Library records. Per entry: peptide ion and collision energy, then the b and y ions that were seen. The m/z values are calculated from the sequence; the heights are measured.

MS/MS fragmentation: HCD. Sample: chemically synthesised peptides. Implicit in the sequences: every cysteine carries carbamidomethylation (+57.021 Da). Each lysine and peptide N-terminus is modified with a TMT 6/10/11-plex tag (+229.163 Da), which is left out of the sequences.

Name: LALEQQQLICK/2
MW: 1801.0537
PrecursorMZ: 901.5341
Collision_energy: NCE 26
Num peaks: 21
343.254 69 b1+
376.276 44 y1+
414.291 61 b2+
527.375 55 b3+
536.306 100 y2+
573.829 1 y7++
649.390 50 y3+
656.418 67 b4+
762.474 34 y4+
784.477 34 b5+
890.533 30 y5+
912.535 27 b6+
1018.592 25 y6+
1040.594 28 b7+
1146.650 33 y7+
1153.678 29 b8+
1266.762 30 b9+
1275.693 27 y8+
1388.777 20 y9+
1426.793 10 b10+
1459.814 27 y10+

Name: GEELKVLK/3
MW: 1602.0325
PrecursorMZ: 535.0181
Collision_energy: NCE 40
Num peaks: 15
287.192 13 b1+
376.276 100 y1+
416.234 38 b2+
473.347 15 y4++
489.360 60 y2+
508.313 52 b5++
529.889 35 y5++
545.277 51 b3+
557.847 44 b6++
588.428 45 y3+
594.410 19 y6++
614.389 31 b7++
658.361 32 b4+
658.931 7 y7++
1015.619 4 b5+

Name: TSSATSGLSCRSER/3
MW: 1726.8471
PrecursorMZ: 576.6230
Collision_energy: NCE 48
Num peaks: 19
175.119 100 y1+
274.151 4 y4++
304.162 9 y2+
331.218 22 b1+
354.166 3 y5++
391.194 31 y3+
397.682 4 y6++
418.250 27 b2+
482.735 4 y8++
505.282 89 b3+
526.251 6 y9++
576.319 67 b4+
576.775 4 y10++
612.294 3 y11++
655.810 4 y12++
677.367 17 b5+
699.326 8 y13++
764.399 14 b6+
821.420 21 b7+

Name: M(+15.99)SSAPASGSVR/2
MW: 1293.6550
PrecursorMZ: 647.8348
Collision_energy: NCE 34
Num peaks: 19
175.119 100 y1+
274.187 10 y2+
337.185 3 y7++
377.206 31 b1+
418.241 12 y4+
464.238 8 b2+
505.273 5 y5+
551.270 14 b3+
576.310 5 y6+
622.307 46 b4+
673.363 60 y7+
744.400 30 y8+
790.397 13 b6+
831.432 70 y9+
877.429 4 b7+
918.464 79 y10+
934.450 6 b8+
1021.482 13 b9+
1120.551 6 b10+

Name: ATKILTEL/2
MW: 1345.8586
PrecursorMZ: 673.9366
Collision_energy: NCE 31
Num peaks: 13
301.207 8 b1+
362.192 2 y3+
402.255 3 b2+
436.802 31 b4++
493.344 63 b5++
543.868 55 b6++
608.389 100 b7++
759.513 4 b3+
872.597 5 b4+
945.618 5 y6+
985.681 6 b5+
1046.666 12 y7+
1086.729 3 b6+

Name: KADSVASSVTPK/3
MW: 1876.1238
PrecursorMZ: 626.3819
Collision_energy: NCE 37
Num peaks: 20
237.168 12 y2++
287.692 4 y3++
376.276 52 y1+
387.250 62 b3++
430.766 29 b4++
473.328 100 y2+
480.300 29 b5++
515.818 38 b6++
559.335 28 b7++
574.376 36 y3+
602.851 40 b8++
652.385 17 b9++
673.445 9 y4+
702.909 16 b10++
760.477 12 y5+
773.492 4 b3+
847.509 13 y6+
918.546 7 y7+
959.593 6 b5+
1104.646 3 y9+

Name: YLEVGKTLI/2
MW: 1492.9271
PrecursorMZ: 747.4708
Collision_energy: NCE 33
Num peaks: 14
245.186 5 y2+
393.234 100 b1+
506.318 54 b2+
574.858 32 b6++
625.381 32 b7++
635.360 86 b3+
681.924 33 b8++
703.492 9 y4+
734.429 35 b4+
760.513 51 y5+
791.450 5 b5+
859.581 39 y6+
988.624 24 y7+
1101.708 22 y8+

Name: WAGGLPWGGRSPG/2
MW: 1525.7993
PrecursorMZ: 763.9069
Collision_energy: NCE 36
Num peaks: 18
173.092 36 y2+
260.124 15 y3+
416.250 61 b1+
473.247 4 y5+
487.287 30 b2+
530.268 9 y6+
544.308 14 b3+
601.330 55 b4+
634.349 59 b10++
677.865 18 b11++
714.414 100 b5+
716.347 5 y7+
813.400 58 y8+
983.506 10 y10+
997.546 10 b7+
1040.527 32 y11+
1054.567 6 b8+
1111.564 63 y12+

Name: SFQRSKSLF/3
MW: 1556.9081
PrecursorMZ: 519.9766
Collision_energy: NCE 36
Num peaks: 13
166.086 53 y1+
279.170 16 y2+
317.202 44 b1+
374.719 22 b4++
464.271 100 b2+
483.800 9 y6++
547.830 20 y7++
592.329 59 b3+
596.864 8 b6++
621.364 25 y8++
723.460 27 y4+
810.492 61 y5+
835.462 23 b5+